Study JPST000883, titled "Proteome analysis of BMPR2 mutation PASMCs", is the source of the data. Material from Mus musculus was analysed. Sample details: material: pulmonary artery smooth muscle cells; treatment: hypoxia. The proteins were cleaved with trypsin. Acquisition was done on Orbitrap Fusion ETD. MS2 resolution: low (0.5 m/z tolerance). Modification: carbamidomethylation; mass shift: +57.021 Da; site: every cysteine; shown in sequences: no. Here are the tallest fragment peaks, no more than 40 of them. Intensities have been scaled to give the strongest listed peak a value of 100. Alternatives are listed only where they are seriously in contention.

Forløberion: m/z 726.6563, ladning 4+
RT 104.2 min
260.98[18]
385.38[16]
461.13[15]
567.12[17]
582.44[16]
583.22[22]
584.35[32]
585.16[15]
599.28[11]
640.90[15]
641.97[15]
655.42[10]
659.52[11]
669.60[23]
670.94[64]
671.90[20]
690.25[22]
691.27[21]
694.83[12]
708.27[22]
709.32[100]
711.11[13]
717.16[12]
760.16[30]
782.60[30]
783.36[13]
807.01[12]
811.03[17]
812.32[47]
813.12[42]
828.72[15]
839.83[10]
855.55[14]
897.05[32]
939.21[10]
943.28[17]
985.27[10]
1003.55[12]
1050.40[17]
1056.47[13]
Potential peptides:
- EASPLQSLLEVLGLLGGVAMMVLIAHLE | 90%
Mods: none; Chemical formula: C131H223N31O38S2; Backbone bonds with an ion: 8 of 27; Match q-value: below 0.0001; Taxon: Mus musculus
Annotation: b4 = 385.38 | y5 = 582.44 | b11²⁺ = 584.35 | y13²⁺ = 670.94 | b14-H2O²⁺ = 717.16 | b15²⁺ = 782.60 | b16²⁺ = 811.03 | y16²⁺ = 812.32 | b17²⁺ = 839.83 | y9 = 1056.47